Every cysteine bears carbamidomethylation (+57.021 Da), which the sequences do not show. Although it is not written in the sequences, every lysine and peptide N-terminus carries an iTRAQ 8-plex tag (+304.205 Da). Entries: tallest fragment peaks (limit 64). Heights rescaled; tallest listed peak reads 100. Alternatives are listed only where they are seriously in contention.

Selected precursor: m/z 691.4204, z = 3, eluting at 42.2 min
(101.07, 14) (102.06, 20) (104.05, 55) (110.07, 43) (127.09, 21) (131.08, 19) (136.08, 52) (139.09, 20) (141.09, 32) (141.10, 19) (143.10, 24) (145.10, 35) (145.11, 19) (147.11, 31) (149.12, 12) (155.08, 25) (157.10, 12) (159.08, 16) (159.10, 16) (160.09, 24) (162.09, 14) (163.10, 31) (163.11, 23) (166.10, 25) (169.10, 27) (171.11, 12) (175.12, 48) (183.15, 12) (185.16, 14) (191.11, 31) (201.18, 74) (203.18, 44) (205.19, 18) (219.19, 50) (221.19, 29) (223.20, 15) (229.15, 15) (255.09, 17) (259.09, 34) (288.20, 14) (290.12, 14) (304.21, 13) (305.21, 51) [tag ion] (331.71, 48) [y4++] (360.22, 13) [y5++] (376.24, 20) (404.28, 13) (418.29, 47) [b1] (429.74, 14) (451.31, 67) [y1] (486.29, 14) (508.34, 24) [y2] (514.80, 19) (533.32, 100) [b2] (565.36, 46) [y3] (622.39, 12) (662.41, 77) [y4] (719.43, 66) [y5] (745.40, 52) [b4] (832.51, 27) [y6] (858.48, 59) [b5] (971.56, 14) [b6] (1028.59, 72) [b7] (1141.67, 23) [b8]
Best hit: IDPDLIGLVIGPGGK
Probability: 99%
Competing matches: none
Modified residues: only the fixed ones
Molecular formula: C81[13C]14H162N22[15N]2O26
Theoretical neutral mass: 2071.2503 Da
Intensity explained: 40%
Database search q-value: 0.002
Protein: Polyribonucleotide nucleotidyltransferase (pnp, B0JYC3)
Residues: 570-584
Species: Microcystis aeruginosa
Stretches of unproven order: P3-D4

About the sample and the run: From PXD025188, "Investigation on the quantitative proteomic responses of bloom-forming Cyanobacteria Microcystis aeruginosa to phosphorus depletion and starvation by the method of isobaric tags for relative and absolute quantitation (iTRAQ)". The sample was sourced from Microcystis aeruginosa. Sample details: strain: FACHB-905; material: cells; medium: BG-11 with varied phosphorus; time: 7 days; mixed conditions: phosphorus 5.4 mg/L (2 replicates), 0.054 mg/L (3 replicates), 0 mg/L (3 replicates); fraction: SCX fraction 9. Digestion enzyme: trypsin. The fragmentation method was HCD, and the measurements were made on Q Exactive HF.